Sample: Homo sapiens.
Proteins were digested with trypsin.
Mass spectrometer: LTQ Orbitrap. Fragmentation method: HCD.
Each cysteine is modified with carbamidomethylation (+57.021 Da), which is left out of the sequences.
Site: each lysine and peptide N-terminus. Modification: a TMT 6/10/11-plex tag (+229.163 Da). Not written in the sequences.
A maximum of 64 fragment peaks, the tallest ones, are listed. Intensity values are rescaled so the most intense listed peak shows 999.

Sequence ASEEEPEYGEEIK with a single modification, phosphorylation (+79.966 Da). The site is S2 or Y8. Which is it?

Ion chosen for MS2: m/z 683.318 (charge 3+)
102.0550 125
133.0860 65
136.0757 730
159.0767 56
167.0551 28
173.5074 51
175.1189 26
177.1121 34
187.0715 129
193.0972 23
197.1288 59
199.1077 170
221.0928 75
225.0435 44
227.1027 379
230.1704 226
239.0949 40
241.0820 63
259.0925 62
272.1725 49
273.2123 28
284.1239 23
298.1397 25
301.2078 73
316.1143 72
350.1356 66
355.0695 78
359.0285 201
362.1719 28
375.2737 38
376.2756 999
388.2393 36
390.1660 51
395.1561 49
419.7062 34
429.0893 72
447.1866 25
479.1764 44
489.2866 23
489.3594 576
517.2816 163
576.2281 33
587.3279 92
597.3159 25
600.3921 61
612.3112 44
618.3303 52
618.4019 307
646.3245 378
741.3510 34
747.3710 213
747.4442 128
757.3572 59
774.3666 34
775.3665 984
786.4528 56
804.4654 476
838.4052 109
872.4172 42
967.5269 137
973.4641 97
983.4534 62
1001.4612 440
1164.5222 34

The site is Y8: ASEEEPEY(+79.97)GEEIK. b4+ at 646.3245, b5+ at 775.3665 and b7+ at 1001.4612 will fit Y8 but will not fit S2.

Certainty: very strong
Assigned peaks:
* 102.0550 = imm E
* 136.0757 = imm Y
* 159.0767 = GE-CO internal
* 187.0715 = GE internal
* 199.1077 = EP-CO internal
* 227.1027 = EP internal
* 230.1704 = tag ion
* 241.0820 = EE-H2O internal
* 259.0925 = EE internal
* 273.2123 = a1+
* 301.2078 = b1+
* 316.1143 = GEE internal
* 376.2756 = y1+
* 388.2393 = b2+
* 489.2866 = a3+
* 489.3594 = y2+
* 517.2816 = b3+
* 600.3921 = y3-H2O+
* 618.3303 = a4+
* 618.4019 = y3+
* 646.3245 = b4+
* 747.3710 = a5+
* 747.4442 = y4+
* 757.3572 = b5-H2O+
* 775.3665 = b5+
* 786.4528 = y5-H2O+
* 804.4654 = y5+
* 872.4172 = b6+
* 973.4641 = a7+
* 983.4534 = b7-H2O+
* 1001.4612 = b7+